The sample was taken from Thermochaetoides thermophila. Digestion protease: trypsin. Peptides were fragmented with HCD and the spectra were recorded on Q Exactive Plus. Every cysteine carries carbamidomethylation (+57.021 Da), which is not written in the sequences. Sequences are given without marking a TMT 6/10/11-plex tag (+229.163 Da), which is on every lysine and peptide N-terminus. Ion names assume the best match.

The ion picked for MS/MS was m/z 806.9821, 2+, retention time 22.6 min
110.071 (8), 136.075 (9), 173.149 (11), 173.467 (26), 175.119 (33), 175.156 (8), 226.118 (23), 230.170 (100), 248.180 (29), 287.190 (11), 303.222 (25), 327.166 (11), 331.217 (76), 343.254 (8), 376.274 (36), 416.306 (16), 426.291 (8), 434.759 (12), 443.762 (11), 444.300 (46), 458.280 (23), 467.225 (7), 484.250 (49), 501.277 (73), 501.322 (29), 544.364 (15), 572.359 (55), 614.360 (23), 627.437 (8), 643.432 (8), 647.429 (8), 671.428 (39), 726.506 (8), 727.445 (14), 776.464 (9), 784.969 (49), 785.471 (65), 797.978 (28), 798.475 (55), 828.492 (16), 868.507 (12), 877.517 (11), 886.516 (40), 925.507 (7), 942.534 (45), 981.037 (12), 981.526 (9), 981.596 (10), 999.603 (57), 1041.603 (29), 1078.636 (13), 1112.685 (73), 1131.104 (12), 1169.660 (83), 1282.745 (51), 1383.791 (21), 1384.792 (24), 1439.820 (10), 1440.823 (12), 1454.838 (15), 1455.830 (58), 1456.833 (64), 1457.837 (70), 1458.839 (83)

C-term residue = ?
The residue is arginine (R).

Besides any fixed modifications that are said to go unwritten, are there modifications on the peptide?
No modifications to list.

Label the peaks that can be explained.
175.119,y1 +R
501.277,y4 +PQT
614.360,y5 +I
727.445,y6 +I
828.492,y7 +T
942.534,y8 +N
1041.603,y9 +V
1169.660,y11 +GA
1282.745,y12 +I
331.217,b1 +T
444.300,b2 +I
501.322,b3 +G
572.359,b4 +A
671.428,b5 +V
785.471,b6 +N
886.516,b7 +T
999.603,b8 +I
1112.685,b9 +I
484.250,y4-NH3
925.507,y8-NH3
426.291,b2-H2O
868.507,b7-H2O
981.596,b8-H2O
303.222,a1
416.306,a2
544.364,a4
643.432,a5
797.978,precursor-H2O^2
798.475,precursor-NH3^2
226.118,PQ internal
327.166,PQT internal
230.170,cleaved tag

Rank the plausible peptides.
1) TIGAVNTIIPQTR (very strong)